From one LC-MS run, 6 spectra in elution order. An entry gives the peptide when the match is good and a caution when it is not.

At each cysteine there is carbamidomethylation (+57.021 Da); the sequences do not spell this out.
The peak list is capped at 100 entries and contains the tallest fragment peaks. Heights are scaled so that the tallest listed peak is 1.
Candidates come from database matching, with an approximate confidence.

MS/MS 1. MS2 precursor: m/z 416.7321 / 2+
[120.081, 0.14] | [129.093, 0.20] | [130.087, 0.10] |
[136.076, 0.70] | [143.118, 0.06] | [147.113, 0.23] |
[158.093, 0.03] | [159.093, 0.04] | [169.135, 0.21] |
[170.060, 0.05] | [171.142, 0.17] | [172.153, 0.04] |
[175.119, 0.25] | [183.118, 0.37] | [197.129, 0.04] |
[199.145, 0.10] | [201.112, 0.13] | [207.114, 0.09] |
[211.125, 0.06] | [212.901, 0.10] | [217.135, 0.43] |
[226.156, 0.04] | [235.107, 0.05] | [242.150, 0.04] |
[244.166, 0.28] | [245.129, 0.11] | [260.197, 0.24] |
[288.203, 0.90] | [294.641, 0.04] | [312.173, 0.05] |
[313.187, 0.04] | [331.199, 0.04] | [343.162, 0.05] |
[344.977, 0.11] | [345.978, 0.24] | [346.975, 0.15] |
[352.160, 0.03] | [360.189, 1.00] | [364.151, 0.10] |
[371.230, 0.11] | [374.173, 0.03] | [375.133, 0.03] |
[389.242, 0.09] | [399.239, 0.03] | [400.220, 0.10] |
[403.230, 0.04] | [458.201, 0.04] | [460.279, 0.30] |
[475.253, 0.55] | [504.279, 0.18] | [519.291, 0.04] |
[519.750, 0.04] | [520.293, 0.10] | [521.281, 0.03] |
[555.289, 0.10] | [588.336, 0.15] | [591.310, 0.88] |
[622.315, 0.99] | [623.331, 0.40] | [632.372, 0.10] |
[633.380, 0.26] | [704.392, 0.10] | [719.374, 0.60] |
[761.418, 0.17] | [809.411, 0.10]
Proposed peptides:
  AGLSTDLR (prob. 0.98)
Mods: none
Calculated mass: 831.4450 Da
Explained intensity: 21%
Protein's organism: Brucella abortus
Peak assignments: 175.12 y1, 288.20 y2, 403.23 y3, 504.28 y4, 591.31 y5, 704.39 y6, 761.42 y7, 242.15 b3, 158.09 y1-NH3

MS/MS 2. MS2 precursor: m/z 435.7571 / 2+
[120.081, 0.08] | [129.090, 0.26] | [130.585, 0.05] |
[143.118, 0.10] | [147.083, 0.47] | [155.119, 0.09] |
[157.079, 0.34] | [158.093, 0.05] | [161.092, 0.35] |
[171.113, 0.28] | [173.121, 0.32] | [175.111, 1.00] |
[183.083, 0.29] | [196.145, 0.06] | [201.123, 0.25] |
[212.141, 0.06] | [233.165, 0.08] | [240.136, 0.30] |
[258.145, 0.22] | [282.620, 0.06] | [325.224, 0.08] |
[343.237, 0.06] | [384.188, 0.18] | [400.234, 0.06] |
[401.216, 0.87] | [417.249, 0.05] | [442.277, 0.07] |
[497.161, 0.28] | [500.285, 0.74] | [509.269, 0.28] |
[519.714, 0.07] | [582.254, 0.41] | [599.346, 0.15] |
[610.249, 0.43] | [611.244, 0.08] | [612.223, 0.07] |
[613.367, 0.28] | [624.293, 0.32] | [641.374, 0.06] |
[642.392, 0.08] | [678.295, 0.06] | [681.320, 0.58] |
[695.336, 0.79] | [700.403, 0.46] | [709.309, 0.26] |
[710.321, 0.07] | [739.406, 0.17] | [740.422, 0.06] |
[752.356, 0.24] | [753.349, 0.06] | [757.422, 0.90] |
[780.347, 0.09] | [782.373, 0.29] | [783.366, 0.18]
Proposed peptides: unassigned

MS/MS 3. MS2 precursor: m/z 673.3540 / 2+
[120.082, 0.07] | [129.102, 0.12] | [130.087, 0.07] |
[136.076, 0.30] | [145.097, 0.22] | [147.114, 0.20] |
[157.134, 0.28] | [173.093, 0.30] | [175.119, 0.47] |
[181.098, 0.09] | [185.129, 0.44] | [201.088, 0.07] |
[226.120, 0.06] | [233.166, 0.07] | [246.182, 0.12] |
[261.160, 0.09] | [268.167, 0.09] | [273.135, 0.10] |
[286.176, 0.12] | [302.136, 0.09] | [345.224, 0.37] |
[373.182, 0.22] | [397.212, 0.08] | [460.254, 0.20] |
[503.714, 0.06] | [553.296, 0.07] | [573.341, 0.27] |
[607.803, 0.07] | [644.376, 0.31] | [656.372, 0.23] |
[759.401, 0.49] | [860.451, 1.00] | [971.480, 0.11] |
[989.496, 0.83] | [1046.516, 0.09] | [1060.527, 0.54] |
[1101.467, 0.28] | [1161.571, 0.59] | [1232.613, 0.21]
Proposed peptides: no confident match

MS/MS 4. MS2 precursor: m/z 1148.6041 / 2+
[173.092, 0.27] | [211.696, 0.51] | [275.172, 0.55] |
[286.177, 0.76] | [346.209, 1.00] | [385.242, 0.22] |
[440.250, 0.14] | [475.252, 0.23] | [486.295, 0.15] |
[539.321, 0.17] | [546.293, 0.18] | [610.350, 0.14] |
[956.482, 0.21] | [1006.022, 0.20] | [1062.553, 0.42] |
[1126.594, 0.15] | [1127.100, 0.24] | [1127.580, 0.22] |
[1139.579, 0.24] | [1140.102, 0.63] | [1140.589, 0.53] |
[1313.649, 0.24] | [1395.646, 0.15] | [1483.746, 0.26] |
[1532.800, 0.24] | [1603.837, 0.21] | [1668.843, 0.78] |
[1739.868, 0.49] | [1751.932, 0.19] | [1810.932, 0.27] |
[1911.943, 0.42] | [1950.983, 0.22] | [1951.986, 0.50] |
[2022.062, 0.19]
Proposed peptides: no confident match

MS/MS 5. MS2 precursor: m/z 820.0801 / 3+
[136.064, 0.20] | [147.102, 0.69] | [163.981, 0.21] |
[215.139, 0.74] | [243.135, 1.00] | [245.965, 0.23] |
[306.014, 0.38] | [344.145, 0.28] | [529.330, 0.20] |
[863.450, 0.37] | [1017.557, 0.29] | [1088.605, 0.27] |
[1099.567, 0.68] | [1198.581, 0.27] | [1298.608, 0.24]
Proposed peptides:
  IEVEDFPAFIVIDDKGNDFFK (prob. 0.60)
Peak assignments: 1198.58 y10, 863.45 y15++, 243.14 b2, 215.14 a2, 344.15 VED internal

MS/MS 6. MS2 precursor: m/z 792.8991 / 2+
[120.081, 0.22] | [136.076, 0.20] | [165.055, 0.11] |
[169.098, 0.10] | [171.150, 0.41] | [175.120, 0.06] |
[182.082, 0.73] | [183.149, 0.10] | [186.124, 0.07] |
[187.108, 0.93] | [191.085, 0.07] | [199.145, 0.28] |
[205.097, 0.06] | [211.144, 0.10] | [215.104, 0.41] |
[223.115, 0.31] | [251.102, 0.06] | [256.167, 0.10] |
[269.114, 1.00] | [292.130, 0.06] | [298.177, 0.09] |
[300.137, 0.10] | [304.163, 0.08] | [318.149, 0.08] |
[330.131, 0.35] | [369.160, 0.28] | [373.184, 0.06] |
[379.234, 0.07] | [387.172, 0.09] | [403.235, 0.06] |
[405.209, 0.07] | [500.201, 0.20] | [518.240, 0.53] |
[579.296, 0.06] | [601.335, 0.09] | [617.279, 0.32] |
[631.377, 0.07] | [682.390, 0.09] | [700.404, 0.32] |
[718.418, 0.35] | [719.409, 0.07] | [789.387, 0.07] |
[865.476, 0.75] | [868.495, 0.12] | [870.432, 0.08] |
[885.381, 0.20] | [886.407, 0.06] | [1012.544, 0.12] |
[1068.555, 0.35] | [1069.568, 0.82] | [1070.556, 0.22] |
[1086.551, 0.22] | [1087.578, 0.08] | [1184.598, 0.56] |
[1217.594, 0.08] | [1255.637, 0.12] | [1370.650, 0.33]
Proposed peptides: no confident match
Seems to contain ions of: DVDADGFFSLLTER/2 at m/z 792.88, with 175.12 y1, 215.10 b2, 304.16 y2, 330.13 b3, 405.21 y3, 631.38 y5, 865.48 y7, 1012.54 y8, 1069.57 y9, 1184.60 y10, 1255.64 y11, 1370.65 y12

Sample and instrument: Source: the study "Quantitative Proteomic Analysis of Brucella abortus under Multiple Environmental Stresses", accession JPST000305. Organism(s): Brucella abortus. Sample details: strain: 104-M; material: cells. The digestion used trypsin. MS/MS acquired on Q Exactive.